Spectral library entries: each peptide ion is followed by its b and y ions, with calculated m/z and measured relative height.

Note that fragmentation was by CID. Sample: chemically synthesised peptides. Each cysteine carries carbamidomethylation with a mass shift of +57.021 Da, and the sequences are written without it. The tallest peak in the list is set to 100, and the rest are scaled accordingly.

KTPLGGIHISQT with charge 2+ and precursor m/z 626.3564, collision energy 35
230.150 17 b2+
248.124 5 y2+
335.156 11 y3+
402.740 6 b8++
440.287 5 b4+
448.240 5 y4+
459.282 7 b9++
463.259 1 y9++
497.308 2 b5+
502.798 21 b10++
511.785 33 y10++
554.330 7 b6+
562.309 31 y11++
566.827 100 b11++
585.299 26 y5+
667.414 16 b7+
698.383 3 y6+
755.405 6 y7+
804.473 23 b8+
812.426 25 y8+
917.557 57 b9+
925.510 5 y9+
1004.589 27 b10+
1022.563 99 y10+
1123.611 18 y11+

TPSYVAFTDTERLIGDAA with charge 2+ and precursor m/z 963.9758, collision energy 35
333.140 3 y4+
446.225 7 y5+
449.203 6 b4+
530.767 2 y10++
548.271 15 b5+
559.309 5 y6+
581.291 1 y11++
619.309 11 b6+
684.825 22 b12++
690.344 11 y13++
715.410 15 y7+
739.878 4 y14++
741.367 90 b13++
766.377 10 b7+
797.909 84 b14++
821.410 4 y15++
826.420 11 b15++
844.452 9 y8+
867.425 6 b8+
883.933 100 b16++
913.452 5 y17++
919.452 73 b17++
945.500 41 y9+
982.452 8 b9+
1060.527 23 y10+
1083.499 3 b10+
1161.575 45 y11+
1212.542 4 b11+
1308.643 45 y12+
1368.643 12 b12+
1379.680 54 y13+
1478.749 16 y14+
1481.727 27 b13+
1594.811 34 b14+
1641.812 3 y15+
1651.833 2 b15+
1728.844 3 y16+

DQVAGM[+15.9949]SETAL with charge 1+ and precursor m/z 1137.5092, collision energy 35
618.255 12 b6+
667.297 2 y6+
705.287 3 b7+
724.318 13 y7+
795.355 21 y8+
834.330 19 b8+
894.424 17 y9+
935.378 28 b9+
1006.415 100 b10+
1022.482 8 y10+

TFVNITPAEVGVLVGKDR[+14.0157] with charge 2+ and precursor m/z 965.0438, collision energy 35
462.235 3 b4+
489.278 6 y4+
575.319 6 b5+
588.346 3 y5+
627.364 6 y12++
676.366 7 b6+
677.888 5 y13++
701.430 7 y6+
734.430 3 y14++
773.419 1 b7+
791.452 9 y15++
800.499 1 y7+
840.986 13 y16++
857.520 14 y8+
956.589 14 y9+
1072.567 2 b10+
1085.631 4 y10+
1129.589 1 b11+
1156.668 3 y11+
1228.657 2 b12+
1253.721 100 y12+
1341.741 1 b13+
1354.769 52 y13+
1440.810 2 b14+
1467.853 4 y14+
1581.896 3 y15+
1740.953 4 b17+

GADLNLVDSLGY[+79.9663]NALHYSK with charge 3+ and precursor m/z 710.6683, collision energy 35
244.093 5 b3+
357.177 7 b4+
397.208 3 y3+
416.719 1 y7++
471.220 4 b5+
534.267 2 y4+
538.234 2 y8++
566.745 12 y9++
584.304 8 b6+
623.287 3 y10++
647.351 2 y5+
666.803 12 y11++
683.372 6 b7+
724.316 23 y12++
773.851 48 y13++
798.399 2 b8+
830.393 49 y14++
832.431 1 y7+
867.398 2 b16++
885.431 1 b9+
887.414 100 y15++
943.956 35 y16++
948.930 2 b17++
992.446 10 b18++
1001.469 87 y17++
1132.482 1 y9+

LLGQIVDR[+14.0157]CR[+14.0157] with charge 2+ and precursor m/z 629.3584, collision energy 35
189.135 6 y1+
227.175 9 b2+
284.197 3 b3+
349.165 22 y2+
367.192 7 y5++
412.255 15 b4+
423.734 5 y6++
455.279 4 b8++
487.764 1 y7++
516.274 22 y8++
519.282 100 y3+
525.340 10 b5+
535.295 3 b9++
572.816 10 y9++
733.377 2 y5+
739.435 34 b7+
846.461 2 y6+
909.552 6 b8+
1031.542 2 y8+
1069.582 12 b9+

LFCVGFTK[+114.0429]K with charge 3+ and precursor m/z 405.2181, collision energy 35
147.113 3 y1+
245.653 6 y3++
261.160 34 b2+
319.187 9 y4++
347.698 6 y5++
389.251 11 y2+
397.232 15 y6++
421.190 11 b3+
477.247 100 y7++
490.298 31 y3+
520.259 8 b4+
534.271 2 b8++
550.781 93 y8++
577.280 18 b5+
637.367 9 y4+
694.388 13 y5+
724.349 4 b6+
793.457 1 y6+

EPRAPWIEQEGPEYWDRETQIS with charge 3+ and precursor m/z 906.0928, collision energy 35
448.240 1 y4+
554.283 1 b9++
577.283 1 y5+
618.804 3 b10++
647.315 3 b11++
663.802 1 y10++
712.328 7 y11++
733.384 4 y6+
737.373 2 b6+
740.839 8 y12++
760.362 6 b13++
805.360 4 y13++
841.894 7 b14++
848.411 10 y7+
850.457 10 b7+
869.389 7 y14++
933.911 1 y15++
934.934 9 b15++
979.500 6 b8+
990.453 3 y16++
992.447 3 b16++
1034.490 9 y8+
1070.498 6 b17++
1107.558 2 b9+
1132.019 3 y18++
1135.019 8 b18++
1167.537 7 y19++
1185.543 21 b19++
1197.553 3 y9+
1236.601 4 b10+
1249.572 100 b20++
1293.622 3 b11+
1423.649 3 y11+
1480.670 3 y12+

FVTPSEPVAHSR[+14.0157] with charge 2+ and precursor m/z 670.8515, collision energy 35
247.144 5 b2+
276.167 3 y2+
340.696 2 y6++
348.192 8 b3+
405.217 1 y7++
413.226 4 y3+
445.245 1 b4+
448.733 4 y8++
484.263 6 y4+
497.259 100 y9++
532.277 3 b5+
547.783 85 y10++
576.788 2 b11++
583.331 2 y5+
597.317 6 y11++
661.319 45 b6+
680.384 38 y6+
809.426 5 y7+
857.440 1 b8+
896.458 6 y8+
928.477 2 b9+
993.511 41 y9+
1065.536 2 b10+
1094.559 9 y10+
1152.568 2 b11+
1193.627 1 y11+